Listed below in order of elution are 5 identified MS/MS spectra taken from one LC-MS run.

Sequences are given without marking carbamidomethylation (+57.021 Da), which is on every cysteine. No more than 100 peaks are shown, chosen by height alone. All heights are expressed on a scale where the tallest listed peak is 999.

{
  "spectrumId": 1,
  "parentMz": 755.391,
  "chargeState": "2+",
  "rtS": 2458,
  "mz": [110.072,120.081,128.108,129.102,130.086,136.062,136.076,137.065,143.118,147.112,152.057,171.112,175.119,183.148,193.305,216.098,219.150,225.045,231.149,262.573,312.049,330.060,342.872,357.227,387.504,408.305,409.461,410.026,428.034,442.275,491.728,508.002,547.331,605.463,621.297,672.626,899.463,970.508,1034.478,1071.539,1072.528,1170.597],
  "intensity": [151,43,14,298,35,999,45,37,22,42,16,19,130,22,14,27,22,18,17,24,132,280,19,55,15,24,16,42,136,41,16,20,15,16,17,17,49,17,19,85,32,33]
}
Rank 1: KFVTAGLGDDAM(+15.99)LR (0.90)
Fragment matches: 175.119: y1 +R, 621.297: y5, 1034.478: y10, 547.331: b5, 442.275: y4-CH4SO, 899.463: y9-CH4SO, 1071.539: y11-CH4SO, 357.227: b3-H2O, 120.081: imm. F

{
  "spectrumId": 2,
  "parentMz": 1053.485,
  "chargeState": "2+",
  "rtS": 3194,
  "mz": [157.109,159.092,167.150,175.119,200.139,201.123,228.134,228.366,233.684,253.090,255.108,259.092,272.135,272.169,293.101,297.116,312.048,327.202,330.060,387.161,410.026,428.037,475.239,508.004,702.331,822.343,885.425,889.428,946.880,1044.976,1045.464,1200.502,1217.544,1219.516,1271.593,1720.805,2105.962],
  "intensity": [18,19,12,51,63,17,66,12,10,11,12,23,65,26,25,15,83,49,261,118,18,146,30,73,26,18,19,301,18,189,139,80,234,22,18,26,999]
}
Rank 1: RDDASQTLNTDWVEWNR (0.90)
Fragment matches: 175.119: y1 +R, 475.239: y3 +WN, 889.428: y6 +WVE, 272.135: b2 +RD, 387.161: b3 +D, 1217.544: b11, 157.109: y1-H2O, 255.108: b2-NH3, 1200.502: b11-NH3, 1044.976: prec-NH3++, 2105.962: prec, 159.092: imm. W

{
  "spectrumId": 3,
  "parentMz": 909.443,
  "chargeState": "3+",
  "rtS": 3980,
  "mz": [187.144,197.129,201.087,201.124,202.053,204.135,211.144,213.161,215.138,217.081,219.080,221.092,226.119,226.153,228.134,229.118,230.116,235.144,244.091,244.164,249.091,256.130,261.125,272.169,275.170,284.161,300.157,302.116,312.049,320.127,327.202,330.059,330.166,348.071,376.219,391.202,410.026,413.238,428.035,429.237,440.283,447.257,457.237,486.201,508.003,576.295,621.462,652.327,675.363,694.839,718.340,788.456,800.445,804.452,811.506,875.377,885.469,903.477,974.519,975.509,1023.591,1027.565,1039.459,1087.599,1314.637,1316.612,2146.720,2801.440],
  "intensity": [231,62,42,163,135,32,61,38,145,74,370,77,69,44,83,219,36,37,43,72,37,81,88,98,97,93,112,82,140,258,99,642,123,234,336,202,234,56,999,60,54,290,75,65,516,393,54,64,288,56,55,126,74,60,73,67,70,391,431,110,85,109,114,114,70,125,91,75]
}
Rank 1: AM(+15.99)TLFWQHGYEATSLADLVEATGAK (0.90)
Fragment matches: 275.170: y3 +GAK, 376.219: y4 +T, 447.257: y5 +A, 576.295: y6 +E, 675.363: y7 +V, 788.456: y8 +L, 903.477: y9 +D, 974.519: y10 +A, 1087.599: y11 +L, 219.080: b2 +AM(+15.99), 320.127: b3 +T, 201.124: y2-NH3, 885.469: y9-H2O, 256.130: b3-CH4SO, 302.116: b3-H2O, 1316.612: b11-CH4SO, 230.116: int ATG, 300.157: int LAD, 413.238: int LADL

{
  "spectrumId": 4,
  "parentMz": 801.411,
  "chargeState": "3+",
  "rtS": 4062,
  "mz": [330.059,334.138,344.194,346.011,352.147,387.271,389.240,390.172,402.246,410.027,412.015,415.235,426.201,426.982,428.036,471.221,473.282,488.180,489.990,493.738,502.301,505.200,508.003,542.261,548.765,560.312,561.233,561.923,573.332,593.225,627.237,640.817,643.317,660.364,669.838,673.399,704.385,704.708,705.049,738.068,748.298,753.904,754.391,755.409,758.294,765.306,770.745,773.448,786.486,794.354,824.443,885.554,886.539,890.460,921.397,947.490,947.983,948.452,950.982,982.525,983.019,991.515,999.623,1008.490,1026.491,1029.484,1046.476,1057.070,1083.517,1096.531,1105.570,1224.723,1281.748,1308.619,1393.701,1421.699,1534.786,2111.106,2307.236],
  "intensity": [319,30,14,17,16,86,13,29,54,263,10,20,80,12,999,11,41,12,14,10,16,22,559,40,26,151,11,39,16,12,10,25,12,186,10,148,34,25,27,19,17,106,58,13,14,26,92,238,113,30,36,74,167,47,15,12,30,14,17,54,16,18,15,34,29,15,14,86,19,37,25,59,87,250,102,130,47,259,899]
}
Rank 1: GFSGEDATPALEGADVVLISAGVAR (0.90)
Fragment matches: 402.246: y4, 473.282: y5 +A, 560.312: y6 +S, 673.399: y7 +I, 786.486: y8 +L, 885.554: y9 +V, 2111.106: y22, 593.225: b6, 765.306: b8 +AT, 1046.476: b11 +PAL

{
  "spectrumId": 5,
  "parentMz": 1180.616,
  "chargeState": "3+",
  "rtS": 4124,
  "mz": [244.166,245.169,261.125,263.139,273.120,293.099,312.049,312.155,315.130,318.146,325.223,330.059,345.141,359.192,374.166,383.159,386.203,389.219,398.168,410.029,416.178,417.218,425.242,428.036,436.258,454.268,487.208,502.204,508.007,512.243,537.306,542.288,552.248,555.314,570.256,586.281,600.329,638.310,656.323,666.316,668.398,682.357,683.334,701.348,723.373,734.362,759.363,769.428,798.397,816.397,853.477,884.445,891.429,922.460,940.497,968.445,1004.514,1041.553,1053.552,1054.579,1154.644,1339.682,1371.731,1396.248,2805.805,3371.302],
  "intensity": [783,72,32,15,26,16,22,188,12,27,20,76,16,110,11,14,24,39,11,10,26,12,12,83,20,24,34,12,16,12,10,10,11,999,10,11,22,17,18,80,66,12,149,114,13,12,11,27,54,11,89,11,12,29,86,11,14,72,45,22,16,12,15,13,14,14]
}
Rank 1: TIATENAPAAIGPYVQGVDLGSM(+15.99)IITSGQIPVDPK (0.90)
Fragment matches: 244.166: y2 +PK, 359.192: y3 +D, 555.314: y5 +PV, 668.398: y6 +I, 853.477: y8 +GQ, 940.497: y9 +S, 1041.553: y10 +T, 1154.644: y11 +I, 1371.731: y27++, 701.348: b7, 798.397: b8 +P, 1053.552: b11 +AAI, 537.306: y5-H2O, 683.334: b7-H2O, 922.460: b10-H2O, 261.125: int PY, 263.139: int YV, 273.120: int SGQ, 312.155: int PVD, 315.130: int ENA, 318.146: int GPY, 345.141: int TEN, 374.166: int TSGQ, 386.203: int SGQI, 416.178: int ATEN, 425.242: int IPVD, 245.169: y2 isotope

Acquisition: Runs appear to be phosphoproteomic analyses (HAMMOC phosphopeptide enrichment) of Klebsiella pneumoniae and a magA-related sample. Protein cleavage by trypsin.